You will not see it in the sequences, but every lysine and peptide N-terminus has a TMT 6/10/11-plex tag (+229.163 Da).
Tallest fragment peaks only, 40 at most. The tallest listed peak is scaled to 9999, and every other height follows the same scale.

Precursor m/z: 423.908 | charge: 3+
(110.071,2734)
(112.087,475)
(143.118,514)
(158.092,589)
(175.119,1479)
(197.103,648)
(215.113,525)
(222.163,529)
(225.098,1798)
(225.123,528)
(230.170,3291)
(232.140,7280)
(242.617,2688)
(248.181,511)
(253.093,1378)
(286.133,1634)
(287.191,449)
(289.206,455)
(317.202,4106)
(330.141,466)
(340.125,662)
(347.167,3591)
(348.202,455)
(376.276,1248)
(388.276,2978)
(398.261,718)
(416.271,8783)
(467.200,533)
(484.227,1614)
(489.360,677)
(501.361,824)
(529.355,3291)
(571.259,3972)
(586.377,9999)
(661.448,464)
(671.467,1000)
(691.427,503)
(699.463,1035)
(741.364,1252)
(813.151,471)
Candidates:
1. SVLGLSHDGR (confident)
Chemical formula: C51[13C]4H93N16[15N]O17; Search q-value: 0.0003; Neutral mass: 1268.702 Da
Peak assignments:
| m/z | ion |
|---|---|
| 110.071 | Imm-H |
| 112.087 | Imm-R-NH3 |
| 158.092 | y1-NH3 |
| 175.119 | y1 |
| 197.103 | internal SH-CO |
| 215.113 | y2-NH3 |
| 225.098 | internal SH |
| 230.170 | intact tag |
| 232.140 | y2 |
| 242.617 | y4++ |
| 253.093 | internal HD |
| 286.133 | y5++ |
| 289.206 | a1 |
| 317.202 | b1 |
| 330.141 | y3-NH3 |
| 340.125 | internal SHD |
| 347.167 | y3 |
| 388.276 | a2 |
| 398.261 | b2-H2O |
| 416.271 | b2 |
| 467.200 | y4-NH3 |
| 484.227 | y4 |
| 501.361 | a3 |
| 529.355 | b3 |
| 571.259 | y5 |
| 586.377 | b4 |
| 671.467 | a5 |
| 699.463 | b5 |
| 741.364 | y7 |

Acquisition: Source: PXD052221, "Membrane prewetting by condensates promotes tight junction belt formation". Sample organism: Canis lupus familiaris. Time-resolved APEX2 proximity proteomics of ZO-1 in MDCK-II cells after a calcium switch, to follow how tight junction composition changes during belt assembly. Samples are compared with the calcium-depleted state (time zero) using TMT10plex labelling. Experimental condition: strain: MDCK-II. Protein cleavage by trypsin. Which instrument? Orbitrap Fusion Lumos.